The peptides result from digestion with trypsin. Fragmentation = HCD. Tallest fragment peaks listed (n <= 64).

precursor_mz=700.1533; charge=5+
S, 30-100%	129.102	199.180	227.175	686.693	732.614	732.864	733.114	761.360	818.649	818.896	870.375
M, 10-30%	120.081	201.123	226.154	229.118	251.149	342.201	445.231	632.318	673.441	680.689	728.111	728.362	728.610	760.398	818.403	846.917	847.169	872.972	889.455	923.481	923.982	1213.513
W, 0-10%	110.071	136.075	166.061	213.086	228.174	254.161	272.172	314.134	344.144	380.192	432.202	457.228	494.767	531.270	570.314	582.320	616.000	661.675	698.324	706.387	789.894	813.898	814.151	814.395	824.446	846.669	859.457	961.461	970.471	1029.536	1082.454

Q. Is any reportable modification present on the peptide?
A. Yes, carbamidomethylation on C29.

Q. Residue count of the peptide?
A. 31 residues in total.

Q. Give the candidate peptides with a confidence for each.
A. LLDLDPRPTMDGDPDTPKPVSFTVKETVC(+57.02)PR (high)

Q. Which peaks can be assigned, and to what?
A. {"y2": 272.17, "y3": 432.20, "y4": 531.27, "y5": 632.32, "y6": 761.36, "y7": 889.46, "y7^2": 445.23, "y8^2": 494.77, "y13^2": 760.40, "y14^2": 824.45, "y15^2": 872.97, "y15^3": 582.32, "y16^3": 616.00, "y18^2": 1029.54, "y18^3": 686.69, "b2": 227.18, "b3": 342.20, "b5": 570.31, "y2-18": 254.16, "a2": 199.18, "int(PDT)": 314.13, "int(DLD)": 344.14, "int(LDLD)": 457.23, "int(PRPTMD)": 698.32, "imm. F": 120.08}